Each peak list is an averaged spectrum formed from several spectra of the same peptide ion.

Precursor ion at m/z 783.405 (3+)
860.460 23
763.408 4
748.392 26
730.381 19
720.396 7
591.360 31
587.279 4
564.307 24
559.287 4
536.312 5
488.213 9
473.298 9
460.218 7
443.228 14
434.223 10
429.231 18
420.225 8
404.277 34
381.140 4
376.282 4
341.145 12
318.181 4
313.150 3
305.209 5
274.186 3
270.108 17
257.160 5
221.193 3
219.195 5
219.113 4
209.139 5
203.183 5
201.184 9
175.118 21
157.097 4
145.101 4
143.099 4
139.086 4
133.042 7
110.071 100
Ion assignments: y1 +R (175.12), y2 +V (274.19), y5 +AFV (591.36), y7 +GD (763.41), y8 +P (860.46), b1 +[iTRAQ8plex]-V (404.28), b2 +C[Carbamidomethyl] (564.31), b4 +PS (748.39), b5++ +H (443.23), y2-NH3 (257.16), b4-H2O (730.38), b5-H2O++ (434.22), a1 (376.28), a2 (536.31), a4 (720.40), internal AF (219.11), internal PGD (270.11), internal AFV (318.18), internal PGDA (341.15), internal PGDAF (488.21), internal PGDAFV (587.28), imm H (110.07), imm C(cam) (133.04), intact tag (305.21)
Best hit: [iTRAQ8plex]-VC[Carbamidomethyl]PSHVLDFQ[Deamidated]PGDAFVVR [99%]
PTMs: an iTRAQ 8-plex tag on the N-terminus, carbamidomethylation on C2 and deamidation on Q10
Protein match: Beta carbonic anhydrase 1, chloroplastic (BCA1, P27140)
Position in protein: 172-189
Order not fixed by the main ion series: P3-S4, V6-Q10, G12-D13, A14-V16

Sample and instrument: The biological source of the sample is Arabidopsis thaliana. Tandem mass spectra were obtained by HCD.